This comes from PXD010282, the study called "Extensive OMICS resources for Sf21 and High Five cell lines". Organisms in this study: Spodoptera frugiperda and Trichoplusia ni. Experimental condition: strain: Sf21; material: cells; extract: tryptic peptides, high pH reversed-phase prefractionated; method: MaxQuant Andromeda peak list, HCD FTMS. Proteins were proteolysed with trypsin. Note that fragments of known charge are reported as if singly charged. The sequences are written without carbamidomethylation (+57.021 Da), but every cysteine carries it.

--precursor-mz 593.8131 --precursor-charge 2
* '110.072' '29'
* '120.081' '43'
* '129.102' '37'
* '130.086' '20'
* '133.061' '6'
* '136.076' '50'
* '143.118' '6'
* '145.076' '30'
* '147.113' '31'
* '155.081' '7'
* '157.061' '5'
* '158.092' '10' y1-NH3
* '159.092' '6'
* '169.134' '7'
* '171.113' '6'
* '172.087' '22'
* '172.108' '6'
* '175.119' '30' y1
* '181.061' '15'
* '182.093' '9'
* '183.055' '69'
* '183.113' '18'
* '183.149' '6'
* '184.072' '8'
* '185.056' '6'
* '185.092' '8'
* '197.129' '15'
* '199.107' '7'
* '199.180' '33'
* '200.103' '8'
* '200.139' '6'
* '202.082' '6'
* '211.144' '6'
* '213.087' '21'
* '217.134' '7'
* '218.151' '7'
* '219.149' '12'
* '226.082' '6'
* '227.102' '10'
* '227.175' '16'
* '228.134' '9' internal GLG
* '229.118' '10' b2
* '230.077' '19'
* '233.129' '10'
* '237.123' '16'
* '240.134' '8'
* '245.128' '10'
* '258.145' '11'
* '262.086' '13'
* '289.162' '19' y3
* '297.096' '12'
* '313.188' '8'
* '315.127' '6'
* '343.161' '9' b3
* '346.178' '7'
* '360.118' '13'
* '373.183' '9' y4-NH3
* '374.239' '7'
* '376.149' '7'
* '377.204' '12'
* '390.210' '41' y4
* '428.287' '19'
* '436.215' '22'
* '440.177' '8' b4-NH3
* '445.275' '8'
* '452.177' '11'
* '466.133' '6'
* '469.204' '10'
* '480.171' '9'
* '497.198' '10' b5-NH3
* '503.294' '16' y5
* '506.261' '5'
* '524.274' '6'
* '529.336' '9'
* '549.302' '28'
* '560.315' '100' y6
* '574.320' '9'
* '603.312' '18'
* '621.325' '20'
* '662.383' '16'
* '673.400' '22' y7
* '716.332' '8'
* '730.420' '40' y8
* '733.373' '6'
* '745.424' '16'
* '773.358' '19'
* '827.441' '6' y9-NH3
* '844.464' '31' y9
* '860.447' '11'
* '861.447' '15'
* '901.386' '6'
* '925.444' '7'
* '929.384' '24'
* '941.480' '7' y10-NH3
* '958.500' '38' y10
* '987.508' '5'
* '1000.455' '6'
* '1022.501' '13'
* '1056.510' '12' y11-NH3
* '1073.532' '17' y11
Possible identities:
#1 LN(deam)NNGLGITGGR [firm, 99%]
Chemical formula: C48H83N17O18
Calculated monoisotopic mass: 1185.6102 Da
Mass error: +1.2 ppm
Share of listed intensity explained: 29%
Cleavages seen: 10 of 11
Order not fixed by the main ion series: none